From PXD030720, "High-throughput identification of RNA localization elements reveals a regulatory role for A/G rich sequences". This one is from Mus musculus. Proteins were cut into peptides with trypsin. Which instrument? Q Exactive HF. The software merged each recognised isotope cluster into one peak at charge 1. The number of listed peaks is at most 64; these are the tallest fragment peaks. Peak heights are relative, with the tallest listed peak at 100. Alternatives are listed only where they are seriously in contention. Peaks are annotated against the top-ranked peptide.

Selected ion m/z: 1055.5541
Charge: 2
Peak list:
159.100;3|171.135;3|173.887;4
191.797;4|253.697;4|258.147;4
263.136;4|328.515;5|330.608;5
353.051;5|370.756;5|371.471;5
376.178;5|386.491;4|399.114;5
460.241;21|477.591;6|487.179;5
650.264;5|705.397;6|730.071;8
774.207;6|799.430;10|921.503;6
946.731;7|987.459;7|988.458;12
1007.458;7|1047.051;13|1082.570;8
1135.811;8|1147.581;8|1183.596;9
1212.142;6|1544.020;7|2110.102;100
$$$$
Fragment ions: 460.241 -> y4; 1082.570 -> y10; 258.147 -> b2; 799.430 -> b7; 1047.051 -> p-NH3++; 2110.102 -> p
Likeliest peptide: EKLSQVNGATPVSPIEPESK
Assignment confidence: tentative, 60%
Alternative assignments: other (tentative, 40%)